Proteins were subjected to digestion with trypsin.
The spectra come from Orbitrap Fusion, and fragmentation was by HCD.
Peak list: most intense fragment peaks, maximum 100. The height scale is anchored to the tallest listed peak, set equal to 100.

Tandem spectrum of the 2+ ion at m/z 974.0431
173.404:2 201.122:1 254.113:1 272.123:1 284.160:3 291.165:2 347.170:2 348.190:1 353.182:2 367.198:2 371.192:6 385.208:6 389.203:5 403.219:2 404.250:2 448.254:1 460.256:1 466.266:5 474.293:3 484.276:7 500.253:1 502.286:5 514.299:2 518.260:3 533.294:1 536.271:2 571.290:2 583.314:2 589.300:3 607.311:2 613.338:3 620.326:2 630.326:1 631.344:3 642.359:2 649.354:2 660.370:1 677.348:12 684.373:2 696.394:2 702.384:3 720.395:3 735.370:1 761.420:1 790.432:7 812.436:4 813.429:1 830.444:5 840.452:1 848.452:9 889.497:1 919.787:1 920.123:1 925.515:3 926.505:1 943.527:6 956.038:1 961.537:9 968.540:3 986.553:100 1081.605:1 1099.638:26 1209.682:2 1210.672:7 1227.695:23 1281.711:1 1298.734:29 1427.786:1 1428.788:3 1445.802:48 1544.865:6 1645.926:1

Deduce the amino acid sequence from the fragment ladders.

Charge 2+ and m/z 974.0431 put the neutral mass of the precursor at 1946.072 Da.

y series (read from the C-terminus; start 19.018, water plus a proton):
y? 291.165: +272.147 = an open gap
y? 404.250: +113.085 = L/I
y? 533.294: +129.044 = E
y? 620.326: +87.032 = S
y? 677.348: +57.022 = G
y? 790.432: +113.084 = L/I
y? 889.497: +99.065 = V
y? 986.553: +97.056 = P
y? 1099.638: +113.085 = L/I
y? 1227.695: +128.057 = Q
y? 1298.734: +71.039 = A
y? 1445.802: +147.068 = F
y? 1544.865: +99.063 = V
y? 1645.926: +101.061 = T
Delta mass, final y ion to intact peptide (MH+): 301.15 = an open gap

For the b series, read from the N-terminus and start from a proton (1.007):
b2 201.122: +200.115 = possibly L/I + S, or T + V (order not shown)
b4 403.219: +202.097 = possibly A + M, or T + T (order not shown)
b5 502.286: +99.067 = V
b6 649.354: +147.068 = F
b7 720.395: +71.041 = A
b8 848.452: +128.057 = Q
b9 961.537: +113.085 = L/I

Between the cleavages of b 201.122 and y 1645.926, by the precursor mass: 101.04 = T

Result: (200.115 Da)TTVFAQLPVLGSEL(272.147 Da), incomplete where a mass is shown. L is written for L/I.

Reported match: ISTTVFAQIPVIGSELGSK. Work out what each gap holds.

200.115: IS, 200.116 by calculation
272.147: GSK, 272.148 by calculation
Whole peptide: calculated 1946.072 Da, measured 1946.072.

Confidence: secure
Peak annotations: 201.12 = b2, 284.16 = b3-H2O, 291.17 = y3, 347.17 = internal-FAQ, 348.19 = internal-TVF, 385.21 = b4-H2O, 389.20 = internal-STTV, 403.22 = b4, 404.25 = y4, 460.26 = internal-FAQI, 474.29 = a5, 484.28 = b5-H2O, 502.29 = b5, 533.29 = y5, 583.31 = internal-PVIGSE, 620.33 = y6, 631.34 = b6-H2O, 649.35 = b6, 677.35 = y7, 702.38 = b7-H2O, 720.40 = b7, 790.43 = y8, 830.44 = b8-H2O, 848.45 = b8, 889.50 = y9, 943.53 = b9-H2O, 961.54 = b9, 968.54 = y10-H2O, 986.55 = y10, 1099.64 = y11, 1209.68 = y12-H2O, 1210.67 = y12-NH3, 1227.70 = y12, 1281.71 = y13-NH3, 1298.73 = y13, 1427.79 = y14-H2O, 1428.79 = y14-NH3, 1445.80 = y14, 1544.87 = y15, 1645.93 = y16